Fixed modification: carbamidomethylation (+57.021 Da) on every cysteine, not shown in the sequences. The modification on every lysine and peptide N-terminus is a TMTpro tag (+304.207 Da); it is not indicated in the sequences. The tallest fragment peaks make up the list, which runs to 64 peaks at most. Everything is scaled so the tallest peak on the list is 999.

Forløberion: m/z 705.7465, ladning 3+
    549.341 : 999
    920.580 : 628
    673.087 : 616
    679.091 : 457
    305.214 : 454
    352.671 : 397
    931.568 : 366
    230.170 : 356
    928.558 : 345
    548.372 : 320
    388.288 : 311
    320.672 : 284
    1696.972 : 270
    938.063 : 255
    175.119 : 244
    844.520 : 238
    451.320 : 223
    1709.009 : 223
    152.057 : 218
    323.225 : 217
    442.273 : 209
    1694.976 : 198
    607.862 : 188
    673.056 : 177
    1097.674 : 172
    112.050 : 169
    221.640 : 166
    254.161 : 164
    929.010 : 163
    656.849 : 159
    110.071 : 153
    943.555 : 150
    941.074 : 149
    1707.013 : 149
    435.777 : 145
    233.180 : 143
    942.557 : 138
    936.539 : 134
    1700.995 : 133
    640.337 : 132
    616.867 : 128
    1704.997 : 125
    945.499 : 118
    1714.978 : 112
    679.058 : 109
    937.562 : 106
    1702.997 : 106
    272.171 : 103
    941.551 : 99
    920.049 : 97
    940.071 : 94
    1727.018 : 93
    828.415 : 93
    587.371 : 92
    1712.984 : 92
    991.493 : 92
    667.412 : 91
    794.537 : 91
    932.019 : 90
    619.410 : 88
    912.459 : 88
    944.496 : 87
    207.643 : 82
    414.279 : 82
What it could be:
1. GKGS[Phospho]PRPQAPK, 0.99
Chemical formula: C72[13C]21H159N20[15N]6O26P
Calculated monoisotopic mass: 2114.2183 Da
Precursor mass error: -0.3 ppm
Explained intensity: 30%
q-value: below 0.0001
Source protein: Nucleolar and coiled-body phosphoprotein 1 (NOLC1, Q14978)
Taxon: Homo sapiens
Measured neutral mass: 2114.218 Da
Order not shown by the fragments: G1-K2, G3-S4, P5-R6, P7-Q8
Peaks accounted for: y_1 +K (451.320), y_2 +P (548.372), y_3 +A (619.410), y_5 +PQ (844.520), y_7 +PR (1097.674), y_7^2+ (549.341), b_2 +GK (794.537), b_4-H3PO4 (920.580), b_6-H3PO4^2+ (587.371), precursor-H3PO4^3+ (673.087), whole tag (305.214)

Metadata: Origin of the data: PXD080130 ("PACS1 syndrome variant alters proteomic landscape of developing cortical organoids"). Sample source (organism): Homo sapiens. Recorded for this sample: material: cortical organoids. Protein digestion was performed with trypsin. Measured on Orbitrap Fusion Lumos (HCD).